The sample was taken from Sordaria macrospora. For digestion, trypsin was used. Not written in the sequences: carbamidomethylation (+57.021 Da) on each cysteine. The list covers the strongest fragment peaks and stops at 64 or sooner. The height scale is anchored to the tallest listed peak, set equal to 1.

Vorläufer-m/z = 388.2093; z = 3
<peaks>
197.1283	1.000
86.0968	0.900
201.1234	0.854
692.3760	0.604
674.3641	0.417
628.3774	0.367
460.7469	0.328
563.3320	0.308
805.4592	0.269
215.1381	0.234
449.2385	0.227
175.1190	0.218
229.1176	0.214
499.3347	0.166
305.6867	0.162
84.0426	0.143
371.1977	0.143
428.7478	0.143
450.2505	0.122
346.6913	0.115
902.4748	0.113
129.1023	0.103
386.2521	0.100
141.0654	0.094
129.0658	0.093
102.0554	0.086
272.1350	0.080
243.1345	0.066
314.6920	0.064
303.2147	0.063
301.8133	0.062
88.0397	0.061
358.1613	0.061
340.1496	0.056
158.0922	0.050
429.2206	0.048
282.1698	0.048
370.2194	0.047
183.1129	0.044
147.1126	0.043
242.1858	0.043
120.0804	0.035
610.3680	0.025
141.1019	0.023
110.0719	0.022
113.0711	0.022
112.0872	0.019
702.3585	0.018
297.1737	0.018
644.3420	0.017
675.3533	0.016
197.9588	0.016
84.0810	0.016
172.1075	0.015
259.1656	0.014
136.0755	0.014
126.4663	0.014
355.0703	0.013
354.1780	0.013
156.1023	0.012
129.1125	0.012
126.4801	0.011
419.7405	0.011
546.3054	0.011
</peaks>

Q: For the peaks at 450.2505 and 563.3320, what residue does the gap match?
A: Observed 113.0815, residue mass 113.0841, matched to leucine or isoleucine (L/I).

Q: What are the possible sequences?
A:
* ELDIELM(ox)KR 99%

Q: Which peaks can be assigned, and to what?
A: y1 at 175.1190; y2 at 303.2147; y3 at 450.2505; y4 at 563.3320; y4^2 at 282.1698; y5 at 692.3760; y5^2 at 346.6913; y6 at 805.4592; y7^2 at 460.7469; b2 at 243.1345; b3 at 358.1613; y1-17 at 158.0922; y3-64 at 386.2521; y4-64 at 499.3347; y4-17 at 546.3054; y5-64 at 628.3774; y5-18 at 674.3641; y5-17 at 675.3533; y5-64^2 at 314.6920; y7-18 at 902.4748; y7-64^2 at 428.7478; b3-18 at 340.1496; a1 at 102.0554; a2 at 215.1381; int. LD-28 at 201.1234; int. LD at 229.1176; immonium K-17 at 84.0810; immonium L/I at 86.0968; immonium D at 88.0397; immonium R-17 at 112.0872; immonium R at 129.1125

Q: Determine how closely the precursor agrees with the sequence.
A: Referenced to the computed m/z of 388.2094, the error is -0.2 ppm.

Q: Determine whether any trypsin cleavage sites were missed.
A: Missed sites: 1, after K8.

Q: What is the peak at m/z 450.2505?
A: The peak at m/z 450.2505 is assigned to y3, which represents the last 3 residues (MKR), charge 1+.

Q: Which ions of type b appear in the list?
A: b2 and b3.